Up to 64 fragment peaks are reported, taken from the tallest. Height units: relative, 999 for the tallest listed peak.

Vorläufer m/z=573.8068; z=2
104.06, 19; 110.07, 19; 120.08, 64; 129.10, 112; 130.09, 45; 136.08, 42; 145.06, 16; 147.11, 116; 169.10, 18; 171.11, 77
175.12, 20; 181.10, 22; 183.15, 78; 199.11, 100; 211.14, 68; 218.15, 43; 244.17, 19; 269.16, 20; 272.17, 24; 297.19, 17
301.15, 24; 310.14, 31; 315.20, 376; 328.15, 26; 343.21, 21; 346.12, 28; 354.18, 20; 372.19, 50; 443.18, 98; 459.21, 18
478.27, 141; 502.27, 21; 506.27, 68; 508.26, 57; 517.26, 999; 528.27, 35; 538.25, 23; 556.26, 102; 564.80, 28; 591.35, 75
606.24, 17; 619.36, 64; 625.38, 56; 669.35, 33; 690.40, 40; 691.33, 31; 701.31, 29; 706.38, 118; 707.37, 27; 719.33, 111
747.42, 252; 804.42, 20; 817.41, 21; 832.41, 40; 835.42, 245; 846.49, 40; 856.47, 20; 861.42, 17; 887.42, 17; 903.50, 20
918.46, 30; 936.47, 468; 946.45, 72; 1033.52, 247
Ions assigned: 147.11 = y1, 218.15 = y2, 315.20 = y3, 478.27 = y4, 591.35 = y5, 706.38 = y6, 835.42 = y7, 936.47 = y8, 1033.52 = y9, 517.26 = y9++, 211.14 = b2, 556.26 = b5, 669.35 = b6, 832.41 = b7, 129.10 = y1-H2O, 130.09 = y1-NH3, 297.19 = y3-H2O, 817.41 = y7-H2O, 918.46 = y8-H2O, 508.26 = y9-H2O++, 538.25 = b5-H2O, 183.15 = a2, 528.27 = a5, 804.42 = a7, 564.80 = parent-H2O++, 169.10 = int PA, 171.11 = int PT-CO, 181.10 = int PT-H2O, 199.11 = int PT, 310.14 = int PTE-H2O, 328.15 = int PTE, 346.12 = int TED, 443.18 = int PTED, 459.21 = int TEDI, 719.33 = int PTEDIY, 136.08 = immonium Y
Best candidate: IPTEDIYPAK
ID confidence: 0.99
Next best: none
Mass error: +1.9 ppm
Share of listed intensity explained: 79%
Backbone bonds with an ion: 9 of 9
Source protein: Phenylalanine--tRNA ligase alpha subunit (pheS, Q6LX56)
Position in protein: 223-232
Neutral mass: 1145.599 Da
Order not shown by the fragments: none

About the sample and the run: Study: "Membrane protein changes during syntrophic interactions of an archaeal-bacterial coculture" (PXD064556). The study covers Nitratidesulfovibrio vulgaris str. Hildenborough and Methanococcus maripaludis S2. Conditions of this sample: treatment: monoculture; material: whole cells; medium: CCMA medium, anaerobic, 37 °C; time: stationary phase. Peptides were produced with trypsin as the protease. Instrument: Orbitrap Exploris 480; fragmentation: HCD.